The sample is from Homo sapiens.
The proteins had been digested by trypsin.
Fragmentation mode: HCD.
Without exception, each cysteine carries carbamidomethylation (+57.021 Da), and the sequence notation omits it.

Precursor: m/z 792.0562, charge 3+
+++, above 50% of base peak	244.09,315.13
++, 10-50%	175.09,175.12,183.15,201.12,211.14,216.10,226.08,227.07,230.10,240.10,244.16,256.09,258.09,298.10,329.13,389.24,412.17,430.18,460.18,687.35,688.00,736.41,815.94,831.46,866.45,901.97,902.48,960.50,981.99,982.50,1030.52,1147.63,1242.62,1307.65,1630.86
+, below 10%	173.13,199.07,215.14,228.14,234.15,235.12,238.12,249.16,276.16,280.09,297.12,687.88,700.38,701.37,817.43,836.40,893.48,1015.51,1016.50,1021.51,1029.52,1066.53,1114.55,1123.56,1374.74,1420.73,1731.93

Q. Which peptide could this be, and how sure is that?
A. NEAPCATPLICSFGRPVDLEK
Conf.: 0.99

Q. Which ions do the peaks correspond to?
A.
| m/z | ion |
|---|---|
| 183.15 | PL-CO internal |
| 211.14 | PL internal |
| 216.10 | a2 |
| 226.08 | b2-H2O |
| 227.07 | b2-NH3 |
| 244.09 | b2 |
| 276.16 | y2 |
| 297.12 | b3-H2O |
| 298.10 | b3-NH3 |
| 315.13 | b3 |
| 329.13 | APC internal |
| 389.24 | y3 |
| 430.18 | PCAT internal |
| 687.35 | y18³⁺ |
| 700.38 | y6 |
| 815.94 | y14²⁺ |
| 866.45 | y15²⁺ |
| 893.48 | y16-NH3²⁺ |
| 901.97 | y16²⁺ |
| 902.48 | y16²⁺ iso1 |
| 981.99 | y17²⁺ |
| 982.50 | y17²⁺ iso1 |
| 1021.51 | y18-H2O²⁺ |
| 1030.52 | y18²⁺ |
| 1147.63 | y10 |
| 1307.65 | y11 |
| 1420.73 | y12 |
| 1630.86 | y14 |
| 1731.93 | y15 |